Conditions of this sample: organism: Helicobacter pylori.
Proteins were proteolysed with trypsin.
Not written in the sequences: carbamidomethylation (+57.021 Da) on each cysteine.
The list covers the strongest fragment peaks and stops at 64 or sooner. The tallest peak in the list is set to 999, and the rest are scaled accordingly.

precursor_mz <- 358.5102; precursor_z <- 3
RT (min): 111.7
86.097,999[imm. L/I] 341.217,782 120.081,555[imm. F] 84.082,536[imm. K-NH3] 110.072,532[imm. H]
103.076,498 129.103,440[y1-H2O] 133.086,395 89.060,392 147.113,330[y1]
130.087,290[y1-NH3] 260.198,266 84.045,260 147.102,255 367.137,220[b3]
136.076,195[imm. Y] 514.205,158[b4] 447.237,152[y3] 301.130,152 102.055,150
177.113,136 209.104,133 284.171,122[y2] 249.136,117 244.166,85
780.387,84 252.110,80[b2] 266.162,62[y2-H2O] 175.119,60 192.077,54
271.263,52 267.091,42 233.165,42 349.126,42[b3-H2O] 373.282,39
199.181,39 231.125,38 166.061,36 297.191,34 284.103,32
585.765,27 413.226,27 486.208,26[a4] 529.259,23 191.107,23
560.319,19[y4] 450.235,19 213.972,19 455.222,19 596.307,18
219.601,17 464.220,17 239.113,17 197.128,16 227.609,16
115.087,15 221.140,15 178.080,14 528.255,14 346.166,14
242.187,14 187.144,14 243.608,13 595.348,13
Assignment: HNDFLYHK - 99%
Mods: none
Chemical formula: C50H68N14O13
Error: -0.2 ppm
Share of listed intensity explained: 51%
Backbone bonds with an ion: 6 of 7
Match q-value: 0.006
Observed mass: 1072.509 Da